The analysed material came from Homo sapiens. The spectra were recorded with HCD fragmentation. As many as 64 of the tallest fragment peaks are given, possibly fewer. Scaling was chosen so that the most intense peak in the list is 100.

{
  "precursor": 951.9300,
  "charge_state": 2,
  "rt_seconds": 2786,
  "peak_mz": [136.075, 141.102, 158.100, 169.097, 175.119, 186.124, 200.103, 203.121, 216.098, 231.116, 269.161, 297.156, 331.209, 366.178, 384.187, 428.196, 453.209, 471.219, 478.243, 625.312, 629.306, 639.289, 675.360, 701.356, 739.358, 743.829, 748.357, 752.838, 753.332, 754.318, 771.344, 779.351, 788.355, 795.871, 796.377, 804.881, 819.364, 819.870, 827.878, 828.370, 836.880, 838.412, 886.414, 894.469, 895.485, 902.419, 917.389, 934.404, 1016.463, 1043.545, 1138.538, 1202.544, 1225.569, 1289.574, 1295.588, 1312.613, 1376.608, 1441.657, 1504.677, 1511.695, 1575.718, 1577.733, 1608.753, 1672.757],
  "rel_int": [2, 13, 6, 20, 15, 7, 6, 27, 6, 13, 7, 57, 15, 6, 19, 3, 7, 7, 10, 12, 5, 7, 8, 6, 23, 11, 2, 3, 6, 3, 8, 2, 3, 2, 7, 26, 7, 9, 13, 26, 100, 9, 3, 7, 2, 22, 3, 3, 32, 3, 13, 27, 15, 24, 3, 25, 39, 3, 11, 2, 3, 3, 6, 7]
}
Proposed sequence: MVPAQSSWNYNFM[+15.9949]GVR, almost certain
Formula: C84H123N23O24S2
Theoretical neutral mass: 1901.8553 Da
Intensity explained: 83%
Source protein: Pre-mRNA-processing-splicing factor 8 (PRPF8, Q6P2Q9)
Taxon: Homo sapiens
Observed mass: 1901.845 Da
Ions assigned: 136.075 Y immonium, 141.102 internal-PA-CO, 169.097 internal-PA, 175.119 y(1), 200.103 internal-AQ, 203.121 a(2), 216.098 internal-QS, 231.116 b(2), 297.156 internal-PAQ, 331.209 y(3), 384.187 internal-PAQS, 471.219 internal-PAQSS, 478.243 y(4), 625.312 y(5), 675.360 y(6)-CH4SO, 739.358 y(6), 743.829 y(12)-H2O++, 752.838 y(12)++, 779.351 y(13)-H2O++, 788.355 y(13)++, 804.881 y(14)-CH4SO++, 827.878 y(14)-H2O++, 828.370 y(14)-NH3++, 836.880 y(14)++, 886.414 y(15)++, 902.419 y(7), 1016.463 y(8), 1138.538 y(9)-CH4SO, 1202.544 y(9), 1225.569 y(10)-CH4SO, 1289.574 y(10), 1312.613 y(11)-CH4SO, 1376.608 y(11), 1504.677 y(12), 1511.695 y(13)-CH4SO, 1608.753 y(14)-CH4SO, 1672.757 y(14)